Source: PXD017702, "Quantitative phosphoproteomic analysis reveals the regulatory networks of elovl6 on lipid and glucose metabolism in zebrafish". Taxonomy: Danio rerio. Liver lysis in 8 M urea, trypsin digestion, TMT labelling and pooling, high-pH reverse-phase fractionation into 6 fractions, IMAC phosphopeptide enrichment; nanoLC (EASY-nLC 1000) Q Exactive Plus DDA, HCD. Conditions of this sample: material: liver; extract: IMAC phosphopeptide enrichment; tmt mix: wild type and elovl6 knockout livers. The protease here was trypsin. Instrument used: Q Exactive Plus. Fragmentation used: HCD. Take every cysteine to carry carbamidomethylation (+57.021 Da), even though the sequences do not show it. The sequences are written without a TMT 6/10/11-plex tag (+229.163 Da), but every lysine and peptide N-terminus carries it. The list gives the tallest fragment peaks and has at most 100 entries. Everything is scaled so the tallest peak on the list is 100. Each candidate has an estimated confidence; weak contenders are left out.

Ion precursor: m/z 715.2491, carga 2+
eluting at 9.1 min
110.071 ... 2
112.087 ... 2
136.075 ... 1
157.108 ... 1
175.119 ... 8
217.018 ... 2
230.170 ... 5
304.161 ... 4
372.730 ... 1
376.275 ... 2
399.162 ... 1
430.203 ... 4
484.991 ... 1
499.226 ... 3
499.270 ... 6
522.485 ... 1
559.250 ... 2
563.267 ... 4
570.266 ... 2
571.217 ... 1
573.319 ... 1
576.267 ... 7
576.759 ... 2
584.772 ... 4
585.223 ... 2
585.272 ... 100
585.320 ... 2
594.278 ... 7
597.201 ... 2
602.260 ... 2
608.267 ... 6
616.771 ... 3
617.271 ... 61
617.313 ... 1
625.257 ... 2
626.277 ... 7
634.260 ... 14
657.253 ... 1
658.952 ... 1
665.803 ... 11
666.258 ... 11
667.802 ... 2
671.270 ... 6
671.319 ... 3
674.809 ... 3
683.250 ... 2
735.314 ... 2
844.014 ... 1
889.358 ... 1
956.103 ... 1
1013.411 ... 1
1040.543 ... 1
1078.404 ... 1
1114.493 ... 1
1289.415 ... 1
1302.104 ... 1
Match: M[Oxidation]ADGDS[Phospho]GS[Phospho]ER - highly likely, 90%
Mods: oxidation on M1, phosphorylation on S6 and phosphorylation on S8
Molecular formula: C45[13C]4H83N14[15N]O28P2S
Explained intensity: 17%
Backbone bonds with an ion: 4 of 9
Order not shown by the fragments: M1-D3, G4-D5, S6-S8
Fragment ions: 666.258: prec-H3PO4^2+ | 175.119: y1 | 499.270: b3-CH4SO | 230.170: tag ion | 563.267: b3 | 304.161: y2 | 430.203: y4-H3PO4 | 671.319: b5-CH4SO | 597.201: y5-H3PO4 | 112.087: imm(R-NH3) | 735.314: b5 | 683.250: prec-CH4SO^2+ | 157.108: y1-H2O